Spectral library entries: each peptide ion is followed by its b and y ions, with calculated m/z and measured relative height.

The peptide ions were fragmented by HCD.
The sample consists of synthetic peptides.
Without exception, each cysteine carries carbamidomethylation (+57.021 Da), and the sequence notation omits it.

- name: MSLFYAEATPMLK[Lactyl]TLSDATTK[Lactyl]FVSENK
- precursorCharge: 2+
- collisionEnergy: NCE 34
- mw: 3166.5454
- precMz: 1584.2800
mz | RA | Annotation
--- | --- | ---
261.156 | 4553 | y2
332.164 | 2187 | b3
477.230 | 9999 | y4
479.232 | 2490 | b4
723.367 | 4794 | y6
923.483 | 2839 | y7
1196.616 | 4233 | y10
1398.675 | 4004 | y12
1511.759 | 2196 | y13

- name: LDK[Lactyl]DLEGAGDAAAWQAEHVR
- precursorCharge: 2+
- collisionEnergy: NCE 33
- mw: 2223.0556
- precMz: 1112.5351
mz | RA | Annotation
--- | --- | ---
175.119 | 2737 | y1
229.118 | 1312 | b2
274.187 | 1245 | y2
411.246 | 2922 | y3
429.234 | 3808 | b3
544.261 | 5678 | b4
611.326 | 1174 | y5
657.345 | 1450 | b5
739.385 | 2866 | y6
925.464 | 3733 | y7
996.501 | 5307 | y8
1067.538 | 3820 | y9
1138.575 | 5649 | y10
1310.624 | 8144 | y12
1381.661 | 2240 | y13
1438.682 | 9999 | y14
1567.725 | 3945 | y15

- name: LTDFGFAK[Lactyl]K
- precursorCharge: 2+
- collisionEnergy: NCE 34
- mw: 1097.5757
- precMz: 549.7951
mz | RA | Annotation
--- | --- | ---
147.113 | 9999 | y1
215.139 | 9037 | b2
347.229 | 7909 | y2
418.266 | 4533 | y3
622.356 | 8105 | y5
769.424 | 5483 | y6
884.451 | 9892 | y7
985.499 | 6054 | y8

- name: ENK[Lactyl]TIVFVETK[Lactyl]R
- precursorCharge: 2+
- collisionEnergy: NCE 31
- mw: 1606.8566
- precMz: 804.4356
mz | RA | Annotation
--- | --- | ---
175.119 | 1863 | y1
244.093 | 618 | b2
375.235 | 406 | y2
379.208 | 20 | b6^2
444.209 | 3122 | b3
476.283 | 1684 | y3
532.311 | 92 | y8^2
545.257 | 768 | b4
605.325 | 3776 | y4
658.341 | 420 | b5
704.394 | 3620 | y5
739.914 | 60 | y11^2
757.409 | 385 | b6
851.462 | 9359 | y6
904.477 | 442 | b7
950.531 | 9999 | y7
1063.615 | 5185 | y8
1164.662 | 4445 | y9
1364.778 | 287 | y10

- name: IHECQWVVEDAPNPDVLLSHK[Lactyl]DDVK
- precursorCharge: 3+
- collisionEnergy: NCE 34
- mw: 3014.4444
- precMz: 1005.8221
mz | RA | Annotation
--- | --- | ---
147.113 | 5610 | y1
246.181 | 4853 | y2
251.150 | 8803 | b2
380.193 | 4985 | b3
676.351 | 5097 | y5
719.383 | 1354 | y12^2
813.410 | 5009 | y6
900.442 | 9999 | y7
1013.526 | 5649 | y8
1126.610 | 3989 | y9
1225.679 | 2746 | y10
1437.758 | 6235 | y12
1648.854 | 1467 | y14

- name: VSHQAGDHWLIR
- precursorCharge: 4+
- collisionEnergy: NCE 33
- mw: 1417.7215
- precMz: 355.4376
mz | RA | Annotation
--- | --- | ---
175.119 | 6972 | y1
242.147 | 434 | y5^3
288.203 | 2805 | y2
362.716 | 1765 | y5^2
401.287 | 7655 | y3
411.548 | 362 | y10^3
420.230 | 328 | y6^2
448.741 | 471 | y7^2
484.259 | 935 | y8^2
548.288 | 170 | y9^2
587.366 | 9999 | y4
724.425 | 2197 | y5
839.452 | 245 | y6
896.474 | 973 | y7
967.511 | 410 | y8

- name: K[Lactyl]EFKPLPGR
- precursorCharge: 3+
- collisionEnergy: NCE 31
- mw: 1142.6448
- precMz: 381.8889
mz | RA | Annotation
--- | --- | ---
165.100 | 1611 | y3^2
175.119 | 2824 | y1
221.642 | 19 | y4^2
232.140 | 655 | y2
270.169 | 883 | y5^2
303.168 | 553 | b4^2
329.193 | 9999 | y3
330.166 | 1759 | b2
334.216 | 499 | y6^2
351.695 | 1478 | b5^2
407.750 | 120 | y7^2
408.237 | 433 | b6^2
442.277 | 855 | y4
472.272 | 260 | y8^2
477.234 | 1385 | b3
539.330 | 2639 | y5
605.329 | 663 | b4
667.425 | 72 | y6
702.382 | 412 | b5
815.466 | 154 | b6

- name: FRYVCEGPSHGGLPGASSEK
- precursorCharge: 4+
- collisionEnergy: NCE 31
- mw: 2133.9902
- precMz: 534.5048
mz | RA | Annotation
--- | --- | ---
147.113 | 3047 | y1
225.613 | 283 | y4^2
276.155 | 1415 | y2
338.169 | 4589 | y7^2
347.177 | 338 | y11^3
363.187 | 851 | y3
423.222 | 9999 | y9^2
428.195 | 679 | b6^2
450.219 | 1525 | y4
456.705 | 303 | b7^2
467.240 | 850 | b3
520.262 | 1992 | y11^2
521.257 | 876 | y5
566.309 | 473 | b4
578.278 | 2270 | y6
640.815 | 2435 | y14^2
645.788 | 455 | b11^2
663.315 | 488 | y19^3
674.299 | 2685 | b12^2
675.331 | 1525 | y7
730.841 | 1570 | b13^2
779.367 | 325 | b14^2
785.352 | 2024 | y16^2
788.415 | 254 | y8
807.878 | 624 | b15^2
843.396 | 342 | b16^2
845.436 | 2099 | y9
855.382 | 2148 | b6
930.428 | 260 | b18^2

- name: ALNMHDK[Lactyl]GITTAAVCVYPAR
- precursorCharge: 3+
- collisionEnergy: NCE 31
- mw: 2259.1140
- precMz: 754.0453
mz | RA | Annotation
--- | --- | ---
172.108 | 76 | y3^2
175.119 | 4138 | y1
185.128 | 2132 | b2
246.156 | 815 | y2
299.171 | 2423 | b3
303.174 | 398 | y5^2
343.209 | 7563 | y3
430.212 | 741 | b4
470.221 | 680 | b8^2
506.272 | 9999 | y4
526.763 | 2154 | b9^2
567.271 | 1460 | b5
577.287 | 2140 | b10^2
605.341 | 6606 | y5
663.330 | 2536 | b12^2
682.298 | 2098 | b6
698.848 | 1101 | b13^2
882.414 | 1915 | b7
935.477 | 643 | y8
939.435 | 7372 | b8
1052.519 | 4636 | b9
1254.615 | 151 | b11
1321.693 | 374 | y12
1325.652 | 445 | b12
1396.689 | 899 | b13
1495.757 | 157 | b14

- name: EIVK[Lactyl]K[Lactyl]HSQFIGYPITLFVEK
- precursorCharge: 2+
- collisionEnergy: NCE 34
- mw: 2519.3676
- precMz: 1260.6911
mz | RA | Annotation
--- | --- | ---
147.113 | 3715 | y1
243.134 | 3881 | b2
276.155 | 5810 | y2
342.202 | 1479 | b3
375.224 | 5288 | y3
522.292 | 8910 | y4
542.318 | 2890 | b4
635.376 | 3886 | y5
677.872 | 627 | b10^2
706.383 | 888 | b11^2
736.424 | 5454 | y6
742.435 | 2489 | b5
787.914 | 1022 | b12^2
849.508 | 683 | y7
879.493 | 5278 | b6
889.977 | 986 | y15^2
946.561 | 9999 | y8
966.525 | 3659 | b7
1090.094 | 594 | y17^2
1094.584 | 3220 | b8
1109.624 | 1854 | y9
1166.646 | 4050 | y10
1241.652 | 5395 | b9
1279.730 | 2024 | y11
1354.737 | 5532 | b10
1411.758 | 4567 | b11
1426.798 | 808 | y12
1554.857 | 909 | y13
1574.821 | 9174 | b12
1641.889 | 1920 | y14
1778.948 | 1952 | y15
1886.006 | 556 | b15

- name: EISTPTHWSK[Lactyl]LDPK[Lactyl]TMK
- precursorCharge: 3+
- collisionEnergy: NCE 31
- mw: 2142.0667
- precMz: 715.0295
mz | RA | Annotation
--- | --- | ---
147.113 | 2229 | y1
243.134 | 2082 | b2
278.153 | 567 | y2
330.166 | 642 | b3
338.689 | 609 | y5^2
379.201 | 1378 | y3
396.202 | 820 | y6^2
520.246 | 87 | b9^2
528.266 | 438 | b5
579.317 | 480 | y4
676.370 | 9999 | y5
757.887 | 2278 | y11^2
766.373 | 193 | b7
791.397 | 2145 | y6
856.937 | 1628 | y13^2
904.481 | 845 | y7
907.461 | 416 | y14^2
933.468 | 441 | b15^2
950.977 | 1428 | y15^2
1104.597 | 380 | y8
1191.629 | 1008 | y9
1239.600 | 44 | b10
1377.708 | 544 | y10
1514.767 | 691 | y11

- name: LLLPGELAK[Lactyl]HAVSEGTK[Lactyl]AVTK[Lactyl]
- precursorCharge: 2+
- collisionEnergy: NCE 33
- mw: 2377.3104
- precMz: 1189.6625
mz | RA | Annotation
--- | --- | ---
110.071 | 350 | imm H
227.175 | 7167 | b2
340.259 | 597 | b3
623.376 | 1138 | b6
686.359 | 243 | y12^2
736.460 | 557 | b7
786.417 | 376 | y13^2
807.497 | 396 | b8
848.472 | 245 | y7
878.478 | 975 | y15^2
942.999 | 269 | y16^2
977.515 | 822 | y8
1007.614 | 812 | b9
1020.036 | 9999 | y18^2
1064.547 | 3125 | y9
1076.578 | 1626 | y19^2
1144.672 | 1553 | b10
1163.615 | 2502 | y10
1215.710 | 1429 | b11
1234.652 | 3471 | y11
1314.778 | 1885 | b12
1371.711 | 5161 | y12
1401.810 | 468 | b13
1571.828 | 1687 | y13
1642.865 | 1383 | y14
1755.949 | 655 | y15
1942.013 | 572 | y17

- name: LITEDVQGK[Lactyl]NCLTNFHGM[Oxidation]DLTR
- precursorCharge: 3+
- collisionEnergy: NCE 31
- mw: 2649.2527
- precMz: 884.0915
mz | RA | Annotation
--- | --- | ---
175.119 | 3440 | y1
227.175 | 9999 | b2
276.167 | 2047 | y2
328.223 | 3564 | b3
389.251 | 3496 | y3
423.200 | 336 | y7^2
457.266 | 246 | b4
496.735 | 208 | y8^2
504.278 | 1147 | y4
553.756 | 246 | y9^2
572.293 | 2070 | b5
604.280 | 1199 | y10^2
651.313 | 1288 | y5
660.822 | 1691 | y11^2
671.361 | 379 | b6
708.334 | 3059 | y6
799.420 | 281 | b7
845.393 | 2534 | y7
926.427 | 552 | y15^2
992.462 | 837 | y8
1106.505 | 406 | y9
1170.600 | 68 | b10
1188.054 | 301 | b20^2
1207.552 | 1027 | y10
1320.636 | 568 | y11